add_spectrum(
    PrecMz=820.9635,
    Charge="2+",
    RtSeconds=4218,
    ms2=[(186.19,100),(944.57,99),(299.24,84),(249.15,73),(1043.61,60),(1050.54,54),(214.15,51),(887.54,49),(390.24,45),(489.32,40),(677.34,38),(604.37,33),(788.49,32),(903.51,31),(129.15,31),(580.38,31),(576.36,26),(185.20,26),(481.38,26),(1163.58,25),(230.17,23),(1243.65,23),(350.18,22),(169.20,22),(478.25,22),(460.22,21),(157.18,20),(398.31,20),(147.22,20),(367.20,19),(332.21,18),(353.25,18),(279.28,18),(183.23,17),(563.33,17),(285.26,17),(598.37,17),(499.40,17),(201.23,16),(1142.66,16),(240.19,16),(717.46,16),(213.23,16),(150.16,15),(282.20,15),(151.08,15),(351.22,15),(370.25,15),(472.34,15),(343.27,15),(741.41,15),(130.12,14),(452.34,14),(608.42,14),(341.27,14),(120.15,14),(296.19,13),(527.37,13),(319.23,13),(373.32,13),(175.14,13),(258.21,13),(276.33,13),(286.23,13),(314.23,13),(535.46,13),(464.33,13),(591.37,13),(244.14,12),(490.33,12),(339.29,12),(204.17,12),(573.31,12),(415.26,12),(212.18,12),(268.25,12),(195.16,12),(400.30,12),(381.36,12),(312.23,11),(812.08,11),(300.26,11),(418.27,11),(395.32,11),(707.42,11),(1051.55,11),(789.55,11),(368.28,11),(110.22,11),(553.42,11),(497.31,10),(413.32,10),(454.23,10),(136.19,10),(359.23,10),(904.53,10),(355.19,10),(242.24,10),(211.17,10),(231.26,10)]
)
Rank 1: GQLVTVVGPITGTVDGK
Match confidence: 0.99
Also possible: none close
PTMs: none; Formula: C72H125N19O24; Monoisotopic mass: 1639.9145 Da; Precursor error: -1.2 ppm; Bonds covered: 13 of 16; Observed mass: 1639.912 Da
Interpreted peaks: b2 at 186.19, y10 at 944.57, b3 at 299.24, y11 at 1043.61, y9 at 887.54, y7 at 677.34, y1-H2O at 129.15, b6-H2O at 580.38, y6 at 576.36, b5-H2O at 481.38, y13 at 1243.65, b2-NH3 at 169.20, b4 at 398.31, y1 at 147.22, b6 at 598.37, b5 at 499.40, y12 at 1142.66, b3-NH3 at 282.20, a4 at 370.25, y3 at 319.23, y2 at 204.17, y4-H2O at 400.30, b4-NH3 at 381.36, parent-H2O(2+) at 812.08, y4 at 418.27

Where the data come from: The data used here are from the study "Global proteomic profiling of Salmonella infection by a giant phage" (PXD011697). The analysed material came from Salmonella phage SPN3US. Sample conditions: material: cells; medium: M9CA medium with glucose. Cleavage enzyme: trypsin. Source instrument: Orbitrap Fusion Lumos. The fragment scans are low resolution (about ±0.5 m/z).